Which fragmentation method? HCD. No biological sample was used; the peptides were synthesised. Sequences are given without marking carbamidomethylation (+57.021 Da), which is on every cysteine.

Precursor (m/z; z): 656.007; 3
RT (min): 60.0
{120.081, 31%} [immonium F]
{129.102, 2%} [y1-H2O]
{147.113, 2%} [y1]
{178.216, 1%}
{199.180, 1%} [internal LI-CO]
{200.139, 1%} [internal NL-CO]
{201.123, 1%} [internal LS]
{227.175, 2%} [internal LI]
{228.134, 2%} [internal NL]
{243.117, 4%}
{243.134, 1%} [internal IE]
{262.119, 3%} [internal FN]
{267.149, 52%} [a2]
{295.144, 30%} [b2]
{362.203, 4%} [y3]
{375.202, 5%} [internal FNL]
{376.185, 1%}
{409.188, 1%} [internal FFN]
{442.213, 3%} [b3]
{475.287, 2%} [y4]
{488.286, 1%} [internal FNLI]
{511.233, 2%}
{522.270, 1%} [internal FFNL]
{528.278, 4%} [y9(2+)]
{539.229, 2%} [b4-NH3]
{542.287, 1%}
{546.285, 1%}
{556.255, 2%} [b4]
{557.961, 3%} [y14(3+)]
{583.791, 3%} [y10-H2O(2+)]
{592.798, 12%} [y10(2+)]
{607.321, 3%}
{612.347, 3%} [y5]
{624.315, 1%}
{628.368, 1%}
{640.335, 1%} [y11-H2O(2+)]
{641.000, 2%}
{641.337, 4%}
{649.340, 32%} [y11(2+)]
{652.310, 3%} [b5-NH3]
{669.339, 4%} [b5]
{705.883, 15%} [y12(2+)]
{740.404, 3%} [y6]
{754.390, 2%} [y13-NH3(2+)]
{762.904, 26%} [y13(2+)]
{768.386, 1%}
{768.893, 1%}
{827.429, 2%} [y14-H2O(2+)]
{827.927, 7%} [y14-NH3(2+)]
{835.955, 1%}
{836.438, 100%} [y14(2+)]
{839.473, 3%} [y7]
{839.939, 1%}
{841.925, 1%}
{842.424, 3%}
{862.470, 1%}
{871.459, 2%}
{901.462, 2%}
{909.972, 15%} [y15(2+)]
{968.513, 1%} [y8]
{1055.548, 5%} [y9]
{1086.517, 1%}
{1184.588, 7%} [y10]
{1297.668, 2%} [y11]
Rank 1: FFFNLIESEVQHLSQK
Confidence in the match: 99%
Modifications: none